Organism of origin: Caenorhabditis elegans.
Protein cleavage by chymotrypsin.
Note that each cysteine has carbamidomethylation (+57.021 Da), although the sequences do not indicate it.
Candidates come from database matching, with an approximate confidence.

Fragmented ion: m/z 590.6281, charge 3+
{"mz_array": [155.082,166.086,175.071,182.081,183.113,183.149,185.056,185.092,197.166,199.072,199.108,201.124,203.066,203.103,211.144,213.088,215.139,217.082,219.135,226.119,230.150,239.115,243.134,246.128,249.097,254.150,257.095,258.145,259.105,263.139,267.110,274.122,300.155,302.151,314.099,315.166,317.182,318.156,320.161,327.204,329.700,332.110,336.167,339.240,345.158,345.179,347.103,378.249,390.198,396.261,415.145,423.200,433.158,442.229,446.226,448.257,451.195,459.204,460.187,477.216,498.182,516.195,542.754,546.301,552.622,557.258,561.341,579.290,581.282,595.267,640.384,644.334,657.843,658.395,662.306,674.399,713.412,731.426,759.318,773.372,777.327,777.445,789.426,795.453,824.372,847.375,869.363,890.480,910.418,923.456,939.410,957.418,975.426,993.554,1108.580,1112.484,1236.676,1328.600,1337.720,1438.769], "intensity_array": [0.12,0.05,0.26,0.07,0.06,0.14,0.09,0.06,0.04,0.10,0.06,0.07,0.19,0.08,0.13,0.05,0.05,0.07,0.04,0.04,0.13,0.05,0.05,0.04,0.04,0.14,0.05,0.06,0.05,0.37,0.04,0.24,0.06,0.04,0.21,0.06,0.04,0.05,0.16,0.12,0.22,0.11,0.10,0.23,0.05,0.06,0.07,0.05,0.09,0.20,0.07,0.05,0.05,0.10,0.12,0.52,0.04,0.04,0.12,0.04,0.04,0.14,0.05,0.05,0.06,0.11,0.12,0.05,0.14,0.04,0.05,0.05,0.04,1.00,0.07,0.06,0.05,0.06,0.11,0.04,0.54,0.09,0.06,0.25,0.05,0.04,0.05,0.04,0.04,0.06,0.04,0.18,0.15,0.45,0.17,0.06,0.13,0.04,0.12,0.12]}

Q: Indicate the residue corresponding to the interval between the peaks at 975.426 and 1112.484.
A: The spacing of 137.058 matches histidine (H), whose residue mass is 137.059.

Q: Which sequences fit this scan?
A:
1. DSETTKDPTHPIKGPF 99%

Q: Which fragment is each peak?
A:
155.082 → int GP
166.086 → y1
175.071 → a2
183.149 → int PI-CO
185.056 → b2-H2O
185.092 → int DP-CO
199.072 → int SE-H2O
199.108 → int PT
203.066 → b2
203.103 → int TT
211.144 → int PI
213.088 → int DP
217.082 → int SE
230.150 → int TK
239.115 → int TH
263.139 → y2
302.151 → y3-H2O
314.099 → b3-H2O
318.156 → int PTH-H2O
320.161 → y3
329.700 → y6++
332.110 → b3
336.167 → int PTH
339.240 → int PIK
345.179 → int TKD
396.261 → int PIKG
415.145 → b4-H2O
433.158 → b4
442.229 → int TKDP
446.226 → int TTKD
448.257 → y4
451.195 → int DPTH
516.195 → b5-H2O
546.301 → int PTHPI
561.341 → y5
658.395 → y6
662.306 → b6
674.399 → int PTHPIK
759.318 → b7-H2O
777.327 → b7
795.453 → y7
957.418 → b9-H2O
975.426 → b9
993.554 → y9
1108.580 → y10
1112.484 → b10
1236.676 → y11
1337.720 → y12
1438.769 → y13

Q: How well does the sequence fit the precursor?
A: The m/z calculates to 590.6283, so the error is -0.4 ppm.

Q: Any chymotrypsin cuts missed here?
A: No missed cleavages.